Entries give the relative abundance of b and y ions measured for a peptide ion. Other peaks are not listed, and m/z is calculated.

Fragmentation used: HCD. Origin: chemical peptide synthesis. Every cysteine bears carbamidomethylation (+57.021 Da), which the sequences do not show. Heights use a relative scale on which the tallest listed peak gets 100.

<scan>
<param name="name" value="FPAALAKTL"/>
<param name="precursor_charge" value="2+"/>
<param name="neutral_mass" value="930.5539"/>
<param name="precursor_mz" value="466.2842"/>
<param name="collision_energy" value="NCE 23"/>
<mass_to_charge>132.102 233.150 245.128 316.166 344.224 361.245 387.203 392.750 400.737 432.282 500.287 545.366 571.324 616.403 687.440 699.419 784.493 800.466</mass_to_charge>
<rel_int>4 10 18 8 1 4 6 100 8 7 4 9 3 10 21 6 6 1</rel_int>
<ion>"y1+" "y2+" "b2+" "b3+" "y7++" "y3+" "b4+" "y8++" "b8++" "y4+" "b5+" "y5+" "b6+" "y6+" "y7+" "b7+" "y8+" "b8+"</ion>
</scan>

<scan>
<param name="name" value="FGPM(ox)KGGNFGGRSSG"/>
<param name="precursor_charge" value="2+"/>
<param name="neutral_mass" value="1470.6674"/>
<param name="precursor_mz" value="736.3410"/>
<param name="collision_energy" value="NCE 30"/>
<mass_to_charge>449.185 512.252 520.247 577.280 634.302 655.309 662.807 838.380 895.402 1023.497</mass_to_charge>
<rel_int>20 10 10 10 90 20 50 20 100 30</rel_int>
<ion>"b4+" "y11++" "y6+" "b5+" "b6+" "b13++" "y14++" "y9+" "y10+" "y11+"</ion>
</scan>

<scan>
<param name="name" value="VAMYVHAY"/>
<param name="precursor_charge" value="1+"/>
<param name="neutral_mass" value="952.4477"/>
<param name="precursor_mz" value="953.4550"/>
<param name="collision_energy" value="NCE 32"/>
<mass_to_charge>171.113 182.081 253.118 302.153 390.177 465.217 489.246 564.285 652.309 701.344 772.381 783.349 854.387</mass_to_charge>
<rel_int>9 1 2 39 100 43 19 15 7 43 32 6 2</rel_int>
<ion>"b2+" "y1+" "y2+" "b3+" "y3+" "b4+" "y4+" "b5+" "y5+" "b6+" "b7+" "y6+" "y7+"</ion>
</scan>

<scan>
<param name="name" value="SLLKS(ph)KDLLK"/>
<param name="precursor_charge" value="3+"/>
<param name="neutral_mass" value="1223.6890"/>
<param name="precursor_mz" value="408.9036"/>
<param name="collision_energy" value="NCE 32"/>
<mass_to_charge>147.113 187.144 201.123 260.197 314.207 373.281 442.302 488.308 512.794 616.403</mass_to_charge>
<rel_int>100 4 76 37 7 37 8 41 9 38</rel_int>
<ion>"y1+" "y3++" "b2+" "y2+" "b3+" "y3+" "b4+" "y4+" "y8++" "y5+"</ion>
</scan>

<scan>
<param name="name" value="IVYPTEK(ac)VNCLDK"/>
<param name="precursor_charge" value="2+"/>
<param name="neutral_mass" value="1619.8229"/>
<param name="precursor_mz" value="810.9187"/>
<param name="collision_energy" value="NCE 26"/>
<mass_to_charge>147.113 213.160 262.140 375.224 376.223 535.254 574.784 623.311 623.810 649.297 704.842 748.366 918.471 972.540 1047.514 1148.562 1245.614 1246.614 1408.678</mass_to_charge>
<rel_int>6 50 6 2 11 3 3 98 81 11 100 10 9 1 7 10 62 48 15</rel_int>
<ion>"y1+" "b2+" "y2+" "y3+" "b3+" "y4+" "y9++" "y10++" "b10++" "y5+" "y11++" "y6+" "y7+" "b8+" "y8+" "y9+" "y10+" "b10+" "y11+"</ion>
</scan>

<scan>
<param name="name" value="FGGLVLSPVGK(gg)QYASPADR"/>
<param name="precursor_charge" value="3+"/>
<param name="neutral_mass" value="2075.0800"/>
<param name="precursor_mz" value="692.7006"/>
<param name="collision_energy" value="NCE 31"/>
<mass_to_charge>175.119 205.097 229.622 262.119 290.146 361.183 375.203 458.236 474.271 545.268 575.286 587.355 603.797 616.305 653.331 674.387 701.857 745.373 779.368 801.915 851.450 907.427 907.992 936.502 965.013 1149.565 1206.586 1305.655 1402.707</mass_to_charge>
<rel_int>12 14 1 48 3 6 25 34 14 35 5 5 11 33 6 5 100 58 35 18 12 25 2 1 3 5 19 3 8</rel_int>
<ion>"y1+" "b2+" "y4++" "b3+" "y2+" "y3+" "b4+" "y4+" "b5+" "y5+" "y9++" "b6+" "y10++" "y6+" "y11++" "b7+" "y12++" "y13++" "y7+" "y14++" "y15++" "y8+" "y16++" "y17++" "y18++" "y9+" "y10+" "y11+" "y12+"</ion>
</scan>

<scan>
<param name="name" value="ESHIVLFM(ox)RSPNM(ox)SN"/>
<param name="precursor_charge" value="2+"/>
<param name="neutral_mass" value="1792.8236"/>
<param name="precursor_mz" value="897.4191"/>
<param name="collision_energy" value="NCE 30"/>
<mass_to_charge>354.141 467.225 566.293 578.224 665.256 679.377 714.359 787.876 789.382 821.357 826.446 831.392 968.392 1115.461 1216.614 1228.545 1327.613 1440.697</mass_to_charge>
<rel_int>100 67 60 16 6 24 8 6 14 11 8 9 12 34 10 32 40 9</rel_int>
<ion>"b3+" "b4+" "b5+" "y5+" "y6+" "b6+" "b12++" "b13++" "y13++" "y7+" "b7+" "b14++" "y8+" "y9+" "b10+" "y10+" "y11+" "y12+"</ion>
</scan>

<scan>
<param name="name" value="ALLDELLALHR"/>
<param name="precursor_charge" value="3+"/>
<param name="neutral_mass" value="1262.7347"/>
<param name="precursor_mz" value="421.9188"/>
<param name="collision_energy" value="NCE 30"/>
<mass_to_charge>175.119 185.128 312.178 425.262 426.259 483.772 496.299 540.314 542.282 609.383 722.467 851.510 966.537</mass_to_charge>
<rel_int>27 46 30 43 14 29 100 23 12 91 38 25 37</rel_int>
<ion>"y1+" "b2+" "y2+" "y3+" "y7++" "y8++" "y4+" "y9++" "b5+" "y5+" "y6+" "y7+" "y8+"</ion>
</scan>